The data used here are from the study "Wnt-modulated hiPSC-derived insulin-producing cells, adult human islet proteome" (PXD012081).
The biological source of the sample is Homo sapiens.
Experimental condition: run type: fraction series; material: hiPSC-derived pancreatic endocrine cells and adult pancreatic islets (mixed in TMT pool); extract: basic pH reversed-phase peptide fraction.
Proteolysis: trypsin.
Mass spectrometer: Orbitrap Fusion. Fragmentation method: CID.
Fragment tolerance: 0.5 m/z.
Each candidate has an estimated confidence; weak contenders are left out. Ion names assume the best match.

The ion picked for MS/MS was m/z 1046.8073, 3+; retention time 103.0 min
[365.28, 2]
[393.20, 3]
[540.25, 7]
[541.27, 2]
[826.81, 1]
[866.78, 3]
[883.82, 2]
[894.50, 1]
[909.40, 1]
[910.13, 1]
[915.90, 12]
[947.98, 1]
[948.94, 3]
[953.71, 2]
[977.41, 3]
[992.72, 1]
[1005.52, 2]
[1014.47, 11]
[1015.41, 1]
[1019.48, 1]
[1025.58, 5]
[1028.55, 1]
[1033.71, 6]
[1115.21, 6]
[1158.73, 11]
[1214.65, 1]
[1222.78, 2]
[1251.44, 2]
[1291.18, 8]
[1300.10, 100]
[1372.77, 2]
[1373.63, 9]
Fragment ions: 393.20 is b4-NH3; 866.78 is y21+++; 1033.71 is y16++; 1115.21 is y17++; 1158.73 is y18++
Proposed sequence: QPAIMPGQSYGLEDGSC[+57.0215]SYK[+229.1629]DFSESR
Certainty: 0.90
Modified residues: carbamidomethylation on C17 and a TMT 6/10/11-plex tag on K20
Molecular formula: C131[13C]4H205N34[15N]O47S2
Mass error: -8.7 ppm
Species: Homo sapiens
Measured neutral mass: 3137.400 Da
Residues whose order the peaks leave open: Q1-M5, P6-Q8, G11-R26